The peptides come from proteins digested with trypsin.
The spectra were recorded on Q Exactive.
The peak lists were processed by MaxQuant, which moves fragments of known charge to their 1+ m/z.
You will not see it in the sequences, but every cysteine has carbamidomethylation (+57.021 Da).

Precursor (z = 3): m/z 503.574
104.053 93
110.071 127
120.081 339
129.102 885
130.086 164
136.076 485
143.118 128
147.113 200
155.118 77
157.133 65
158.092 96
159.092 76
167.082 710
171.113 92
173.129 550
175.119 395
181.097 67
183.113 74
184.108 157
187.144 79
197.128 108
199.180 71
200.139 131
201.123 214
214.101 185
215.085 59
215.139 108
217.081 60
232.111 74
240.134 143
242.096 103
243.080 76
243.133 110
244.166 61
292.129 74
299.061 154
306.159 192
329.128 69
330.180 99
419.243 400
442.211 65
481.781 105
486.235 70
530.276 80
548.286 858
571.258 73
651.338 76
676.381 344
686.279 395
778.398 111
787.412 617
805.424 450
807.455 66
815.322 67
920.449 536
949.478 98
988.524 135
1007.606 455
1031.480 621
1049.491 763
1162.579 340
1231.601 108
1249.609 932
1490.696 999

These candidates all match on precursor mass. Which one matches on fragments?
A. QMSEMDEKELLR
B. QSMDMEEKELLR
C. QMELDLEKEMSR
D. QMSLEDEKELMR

QMSLEDEKELMR, candidate D. Series b and y, matched ions: 3 for A, 2 for B, 2 for C and 10 for D.

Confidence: near certain
Fragment matches: 1249.61 = y10+; 548.29 = y4+; 1049.49 = y8+; 1031.48 = y8-H2O+; 787.41 = y6-H2O+; 173.13 = SL-CO internal; 920.45 = y7+; 805.42 = y6+; 419.24 = y3+; 686.28 = b6-H2O+; 175.12 = y1+; 676.38 = y5+; 1162.58 = y9+; 201.12 = SL internal; 306.16 = y2+; 243.13 = LE internal; 1231.60 = y10-H2O+; 215.14 = LE-CO internal; 242.10 = b2-H2O+; 330.18 = y5-NH3++; 158.09 = y1-NH3+; 104.05 = immonium M; 530.28 = y4-H2O+; 243.08 = b2-NH3+; 232.11 = a2+; 183.11 = SL-H2O internal; 571.26 = b5-H2O+; 329.13 = b3-H2O+; 815.32 = b7-H2O+; 442.21 = b4-H2O+